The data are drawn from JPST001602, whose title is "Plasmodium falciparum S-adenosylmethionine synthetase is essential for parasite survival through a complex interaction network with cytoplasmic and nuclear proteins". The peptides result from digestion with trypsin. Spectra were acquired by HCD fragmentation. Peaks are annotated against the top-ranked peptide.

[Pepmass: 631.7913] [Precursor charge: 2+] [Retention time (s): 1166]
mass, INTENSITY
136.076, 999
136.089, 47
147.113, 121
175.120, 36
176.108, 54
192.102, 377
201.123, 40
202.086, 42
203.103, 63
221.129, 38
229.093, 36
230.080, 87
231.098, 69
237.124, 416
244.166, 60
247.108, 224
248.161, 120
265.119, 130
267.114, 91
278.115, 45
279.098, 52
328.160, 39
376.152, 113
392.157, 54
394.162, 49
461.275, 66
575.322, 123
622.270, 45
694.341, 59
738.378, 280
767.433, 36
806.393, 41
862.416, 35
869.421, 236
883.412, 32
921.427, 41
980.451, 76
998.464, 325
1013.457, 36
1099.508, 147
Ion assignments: [(136.076, "immonium Y"), (147.113, "y1"), (201.123, "VT internal"), (203.103, "TE-CO internal"), (229.093, "NN internal"), (231.098, "TE internal"), (237.124, "a2"), (247.108, "b2-H2O"), (248.161, "y2"), (265.119, "b2"), (278.115, "YN internal"), (328.160, "NNV internal"), (376.152, "b3-H2O"), (392.157, "YNN internal"), (394.162, "b3"), (461.275, "y4"), (738.378, "y6"), (869.421, "y7"), (980.451, "y8-H2O"), (998.464, "y8"), (1099.508, "y9")]
Candidate sequences: {"YTEMYNNVTK": 0.99}
Precursor mass error: +2.5 ppm
Matched intensity: 73%
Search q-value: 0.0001
Neutral mass: 1261.568 Da